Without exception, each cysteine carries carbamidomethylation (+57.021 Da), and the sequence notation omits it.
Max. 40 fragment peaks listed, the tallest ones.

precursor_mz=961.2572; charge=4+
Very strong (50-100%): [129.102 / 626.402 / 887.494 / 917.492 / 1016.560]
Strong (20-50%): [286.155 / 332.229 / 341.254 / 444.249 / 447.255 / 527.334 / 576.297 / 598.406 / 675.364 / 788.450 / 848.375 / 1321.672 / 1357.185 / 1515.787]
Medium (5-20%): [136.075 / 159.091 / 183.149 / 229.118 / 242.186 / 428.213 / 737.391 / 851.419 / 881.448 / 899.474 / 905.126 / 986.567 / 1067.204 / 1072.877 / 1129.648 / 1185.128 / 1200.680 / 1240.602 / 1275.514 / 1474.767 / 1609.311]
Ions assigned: 332.229 (y3), 447.255 (y4), 576.297 (y5), 675.364 (y6), 788.450 (y7), 917.492 (y8), 1016.560 (y9), 1129.648 (y10), 1200.680 (y11), 1515.787 (y14), 1185.128 (y22^2), 1072.877 (y30^3), 242.186 (b2), 341.254 (b3), 527.334 (b4), 626.402 (b5), 737.391 (b13^2), 1321.672 (b24^2), 881.448 (b24^3), 1357.185 (b25^2), 905.126 (b25^3), 129.102 (y1-H2O), 899.474 (y8-H2O), 598.406 (a5), 229.118 (EV internal), 286.155 (VW internal), 428.213 (PSDK internal), 159.091 (immonium W)
Call: KLVWVPSDKSGFEPASLKEEVGEEAIVELVEN(deam)GKK [good]
PTMs: deamidation on N32
Formula: C173H277N41O57
Theoretical neutral mass: 3841.0037 Da
Mass error: -1.0 ppm
Bond coverage: 15 of 34
Taxon: Homo sapiens
Measured neutral mass: 3841.000 Da

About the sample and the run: Source organism: Homo sapiens. Recorded for this sample: clinical group: histologically normal; time: fetal; material: testis; extract: basic reversed-phase peptide fractionation; method: basic reversed-phase fractionation, LTQ Orbitrap Elite; fraction: 07. Peptides were generated by digestion with trypsin. The technique used to fragment the peptides was HCD.